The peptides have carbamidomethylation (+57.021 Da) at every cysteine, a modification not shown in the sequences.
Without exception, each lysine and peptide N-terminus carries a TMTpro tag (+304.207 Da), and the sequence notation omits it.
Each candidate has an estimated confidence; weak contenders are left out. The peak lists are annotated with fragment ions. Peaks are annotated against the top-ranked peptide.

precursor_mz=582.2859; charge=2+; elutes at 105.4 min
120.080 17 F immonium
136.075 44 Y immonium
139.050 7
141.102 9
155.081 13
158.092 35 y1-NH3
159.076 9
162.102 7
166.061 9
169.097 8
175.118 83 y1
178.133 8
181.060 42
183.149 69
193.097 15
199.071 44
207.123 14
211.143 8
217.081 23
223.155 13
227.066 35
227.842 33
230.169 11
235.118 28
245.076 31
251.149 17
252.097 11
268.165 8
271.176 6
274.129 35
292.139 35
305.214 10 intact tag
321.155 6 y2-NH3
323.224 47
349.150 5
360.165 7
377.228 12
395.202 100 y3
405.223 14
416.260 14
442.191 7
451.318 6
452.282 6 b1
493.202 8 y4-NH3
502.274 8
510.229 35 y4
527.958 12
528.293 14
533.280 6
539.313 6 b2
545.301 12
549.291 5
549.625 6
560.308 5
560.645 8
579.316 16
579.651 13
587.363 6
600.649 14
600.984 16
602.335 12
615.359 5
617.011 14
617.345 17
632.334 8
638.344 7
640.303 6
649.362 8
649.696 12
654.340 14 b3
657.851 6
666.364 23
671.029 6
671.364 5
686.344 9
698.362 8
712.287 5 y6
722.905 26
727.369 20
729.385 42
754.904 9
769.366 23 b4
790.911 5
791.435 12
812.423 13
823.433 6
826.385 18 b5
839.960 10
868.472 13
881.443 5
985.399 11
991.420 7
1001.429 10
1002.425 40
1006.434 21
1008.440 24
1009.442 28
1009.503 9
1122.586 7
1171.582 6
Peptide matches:
1. FSDDGYR (high)
Mass error: -0.6 ppm; Bonds covered: 6 of 6; Protein match: Frizzled-7 (FZD7, O75084); Protein positions: 319-325; Neutral mass: 1162.557 Da; Order not shown by the fragments: none

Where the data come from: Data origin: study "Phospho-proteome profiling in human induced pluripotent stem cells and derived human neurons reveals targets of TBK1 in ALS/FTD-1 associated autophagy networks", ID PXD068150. Source species: Homo sapiens. Recorded for this sample: method: TMTpro 18-plex, Orbitrap HCD MS2. Proteins were digested with trypsin. Fragmentation mode: HCD.